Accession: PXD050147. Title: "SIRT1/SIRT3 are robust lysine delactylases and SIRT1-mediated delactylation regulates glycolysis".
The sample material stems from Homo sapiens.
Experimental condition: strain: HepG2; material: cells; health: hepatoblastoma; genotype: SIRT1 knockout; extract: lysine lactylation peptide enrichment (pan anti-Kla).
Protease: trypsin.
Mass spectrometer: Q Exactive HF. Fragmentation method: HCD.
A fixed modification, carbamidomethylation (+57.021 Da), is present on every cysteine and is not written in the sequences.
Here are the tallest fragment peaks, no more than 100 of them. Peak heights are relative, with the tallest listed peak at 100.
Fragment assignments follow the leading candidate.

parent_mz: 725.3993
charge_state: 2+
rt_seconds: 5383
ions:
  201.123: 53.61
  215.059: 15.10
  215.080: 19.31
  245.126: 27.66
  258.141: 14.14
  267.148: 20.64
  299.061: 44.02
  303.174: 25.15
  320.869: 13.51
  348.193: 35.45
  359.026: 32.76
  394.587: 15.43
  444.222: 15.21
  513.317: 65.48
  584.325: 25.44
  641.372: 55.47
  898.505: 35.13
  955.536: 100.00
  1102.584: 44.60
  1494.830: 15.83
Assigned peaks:
mz,ion
303.174,y2 +QR
513.317,y4 +PL
641.372,y6 +GA
898.505,y8 +GK(lac)
955.536,y9 +G
1102.584,y10 +F
201.123,b2 +SL
348.193,b3 +F
Call: SLFFGGK(lac)GAPLQR
Estimated confidence: 0.75
Runners-up: other, probability 0.25
Neutral mass: 1448.784 Da